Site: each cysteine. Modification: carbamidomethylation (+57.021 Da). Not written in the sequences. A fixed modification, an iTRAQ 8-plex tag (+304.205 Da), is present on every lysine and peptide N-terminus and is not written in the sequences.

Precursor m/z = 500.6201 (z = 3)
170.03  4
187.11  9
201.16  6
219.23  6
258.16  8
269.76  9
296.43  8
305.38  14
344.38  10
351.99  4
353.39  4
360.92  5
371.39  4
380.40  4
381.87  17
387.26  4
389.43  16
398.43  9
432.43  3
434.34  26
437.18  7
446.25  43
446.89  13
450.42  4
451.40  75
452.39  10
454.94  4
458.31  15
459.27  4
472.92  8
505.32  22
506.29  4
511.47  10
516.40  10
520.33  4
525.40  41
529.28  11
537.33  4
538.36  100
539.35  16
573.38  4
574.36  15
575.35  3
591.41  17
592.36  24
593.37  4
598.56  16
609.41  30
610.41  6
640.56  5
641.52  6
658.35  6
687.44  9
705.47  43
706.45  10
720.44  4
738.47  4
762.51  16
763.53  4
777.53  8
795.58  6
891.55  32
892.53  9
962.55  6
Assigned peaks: y1 = 451.40, y2 = 538.36, y2(2+) = 269.76, y3 = 609.41, y3(2+) = 305.38, y4 = 738.47, y5 = 795.58, y5(2+) = 398.43, y6(2+) = 454.94, b1 = 434.34, b2 = 505.32, b3 = 592.36, b4 = 705.47, b4(2+) = 353.39, b5 = 762.51, b5(2+) = 381.87, b6 = 891.55, b6(2+) = 446.25, b7 = 962.55, b8(2+) = 525.40, y2-18 = 520.33, y3-18 = 591.41, y4-18 = 720.44, y5-18 = 777.53, y5-18(2+) = 389.43, b3-18 = 574.36, b4-18 = 687.44, b4-18(2+) = 344.38, b7-18(2+) = 472.92, b8-18(2+) = 516.40, y1 isotope = 452.39, b2 isotope = 506.29, y2 isotope = 539.35, b3-18 isotope = 575.35, b3 isotope = 593.37, y3 isotope = 610.41, b4 isotope = 706.45, b5 isotope = 763.53, b6 isotope = 892.53
Peptide matches:
1. EASLGEASK (near certain, 99%)
PTMs: only the fixed ones
Calculated mass: 1498.8452 Da
Mass error: -4.5 ppm
Cleavages seen: 8 of 8
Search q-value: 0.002
Stretches of unproven order: none

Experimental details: The sample was taken from Rattus rattus. The sample: material: INS-1E insulinoma cells; strain: INS-1E. The proteins had been digested by trypsin. MS instrument: LTQ Orbitrap Velos | fragmentation: CID. Fragment masses are of low resolution, good to about 0.5 m/z.